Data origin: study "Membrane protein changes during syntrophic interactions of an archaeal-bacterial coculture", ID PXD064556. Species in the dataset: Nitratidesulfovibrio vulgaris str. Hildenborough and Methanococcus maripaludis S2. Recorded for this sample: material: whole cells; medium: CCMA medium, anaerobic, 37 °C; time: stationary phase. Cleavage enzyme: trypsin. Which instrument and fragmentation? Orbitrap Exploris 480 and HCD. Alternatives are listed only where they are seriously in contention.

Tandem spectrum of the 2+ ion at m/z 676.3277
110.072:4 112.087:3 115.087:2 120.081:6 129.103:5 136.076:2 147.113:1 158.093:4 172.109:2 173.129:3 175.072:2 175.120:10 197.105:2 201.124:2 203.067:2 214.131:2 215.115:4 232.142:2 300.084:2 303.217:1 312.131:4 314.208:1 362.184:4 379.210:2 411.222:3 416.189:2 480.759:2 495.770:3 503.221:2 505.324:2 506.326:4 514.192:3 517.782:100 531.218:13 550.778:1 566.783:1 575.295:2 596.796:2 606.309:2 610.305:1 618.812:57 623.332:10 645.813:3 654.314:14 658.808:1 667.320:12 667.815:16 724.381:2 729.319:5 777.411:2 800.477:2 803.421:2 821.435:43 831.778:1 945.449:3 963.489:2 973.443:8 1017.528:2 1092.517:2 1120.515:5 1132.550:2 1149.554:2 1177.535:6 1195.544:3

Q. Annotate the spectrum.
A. 175.120: y1, 232.142: y2, 379.210: y3, 623.332: y5, 724.381: y6, 821.435: y7, 411.222: y7++, 517.782: y9++, 575.295: y10++, 618.812: y11++, 203.067: b2, 531.218: b5, 729.319: b7, 973.443: b9, 1120.515: b10, 1177.535: b11, 158.093: y1-NH3, 214.131: y2-H2O, 215.115: y2-NH3, 362.184: y3-NH3, 606.309: y5-NH3, 803.421: y7-H2O, 480.759: y8-NH3++, 1017.528: y9-NH3, 1132.550: y10-NH3, 566.783: y10-NH3++, 610.305: y11-NH3++, 300.084: b3-H2O, 514.192: b5-NH3, 175.072: a2, 503.221: a5, 945.449: a9, 1092.517: a10, 667.320: prec-H2O++, 667.815: prec-NH3++, 416.189: internal-SDGR, 112.087: imm(R-NH3), 120.081: imm(F)

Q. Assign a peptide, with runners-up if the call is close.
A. DSDGRPTPFFGR
How sure: 99%

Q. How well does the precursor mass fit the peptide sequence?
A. By calculation the m/z is 676.3231, which means an error of +6.8 ppm.

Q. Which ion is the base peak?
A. Peak m/z 517.782 -> y9++: the last 9 residues (GRPTPFFGR), charge 2+.

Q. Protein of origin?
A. cytochrome-c3 hydrogenase (hysB, Q72AS4, Nitratidesulfovibrio vulgaris), residues 228 to 239.